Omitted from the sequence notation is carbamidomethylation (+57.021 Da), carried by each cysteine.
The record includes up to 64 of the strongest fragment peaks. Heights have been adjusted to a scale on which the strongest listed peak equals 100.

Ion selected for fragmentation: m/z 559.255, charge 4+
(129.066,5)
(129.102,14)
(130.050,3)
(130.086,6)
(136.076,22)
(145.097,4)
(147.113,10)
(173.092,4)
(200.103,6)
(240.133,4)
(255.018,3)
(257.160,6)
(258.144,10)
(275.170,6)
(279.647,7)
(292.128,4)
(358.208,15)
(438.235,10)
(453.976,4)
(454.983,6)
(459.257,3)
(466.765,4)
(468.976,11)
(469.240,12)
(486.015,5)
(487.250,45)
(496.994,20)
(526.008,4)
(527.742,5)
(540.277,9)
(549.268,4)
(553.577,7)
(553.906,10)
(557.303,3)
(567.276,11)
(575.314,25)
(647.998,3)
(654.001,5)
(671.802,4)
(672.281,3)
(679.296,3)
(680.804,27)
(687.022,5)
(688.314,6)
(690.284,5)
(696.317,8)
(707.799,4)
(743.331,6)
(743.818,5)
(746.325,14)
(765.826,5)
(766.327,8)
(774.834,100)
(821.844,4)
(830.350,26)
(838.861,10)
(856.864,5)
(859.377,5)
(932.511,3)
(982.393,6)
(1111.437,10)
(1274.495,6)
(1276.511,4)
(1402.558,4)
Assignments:
y12(2+)	774.83
b5	487.25
y10(2+)	680.80
y13-17(2+)	830.35
imm Y	136.08
b4	358.21
y11(2+)	746.33
y1-18	129.10
b5-18	469.24
y4	567.28
y13(2+)	838.86
y2-17	258.14
y3	438.24
y1	147.11
b6-18	540.28
y5	696.32
y12-17(2+)	766.33
b6(2+)	279.65
y2-18	257.16
y2	275.17
y1-17	130.09
b13(2+)	688.31
internal AQ	200.10
y12-18(2+)	765.83
y6	859.38
internal YQ	292.13
y10-18(2+)	671.80
y4-18	549.27
a5	459.26
y5-17	679.30
Putative IDs:
1. KSAAEAQGMSREEYEEYQK, high
Modified residues: none
Chemical formula: C93H144N26O36S
Bond coverage: 12 of 18
Source protein: Complexin-3 (CPLX3, Q8WVH0)
Position in protein: 31-49
Species: Homo sapiens
Observed mass: 2232.991 Da
Residues the ladder does not order: K1-A4, S10-E13

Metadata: Organism(s): Homo sapiens. Peptides were fragmented with HCD.